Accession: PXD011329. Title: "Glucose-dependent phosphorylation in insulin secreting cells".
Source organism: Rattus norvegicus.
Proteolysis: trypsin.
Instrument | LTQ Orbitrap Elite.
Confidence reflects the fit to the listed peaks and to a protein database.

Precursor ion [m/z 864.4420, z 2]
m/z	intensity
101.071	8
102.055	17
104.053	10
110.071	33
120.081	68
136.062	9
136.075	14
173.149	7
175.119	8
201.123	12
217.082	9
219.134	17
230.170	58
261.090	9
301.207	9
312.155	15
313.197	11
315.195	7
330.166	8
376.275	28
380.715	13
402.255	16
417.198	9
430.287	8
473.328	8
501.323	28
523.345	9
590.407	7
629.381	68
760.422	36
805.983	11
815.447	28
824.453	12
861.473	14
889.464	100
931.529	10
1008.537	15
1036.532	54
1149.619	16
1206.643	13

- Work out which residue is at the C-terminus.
  Valine (V).

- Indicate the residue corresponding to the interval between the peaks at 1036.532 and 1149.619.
  Difference 113.087, in line with leucine or isoleucine (L/I) (residue mass 113.084).

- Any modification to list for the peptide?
  Yes: a TMT 6/10/11-plex tag on the N-terminus.

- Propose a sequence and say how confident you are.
  [TMT6plex]-ATVQMEFLGSSETV
Confidence: 99%

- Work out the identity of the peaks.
  101.071 [Q immonium] | 102.055 [E immonium] | 104.053 [M immonium] | 120.081 [F immonium] | 201.123 [y2-H2O] | 217.082 [internal-SE] | 219.134 [y2] | 230.170 [cleaved tag] | 261.090 [internal-ME] | 301.207 [b1] | 330.166 [y3-H2O] | 402.255 [b2] | 417.198 [y4-H2O] | 473.328 [a3] | 501.323 [b3] | 629.381 [b4] | 760.422 [b5] | 861.473 [a6] | 889.464 [b6] | 1008.537 [a7] | 1036.532 [b7] | 1149.619 [b8] | 1206.643 [b9]

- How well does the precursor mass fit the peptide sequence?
  The error is +2.5 ppm, given a calculated m/z of 864.4398.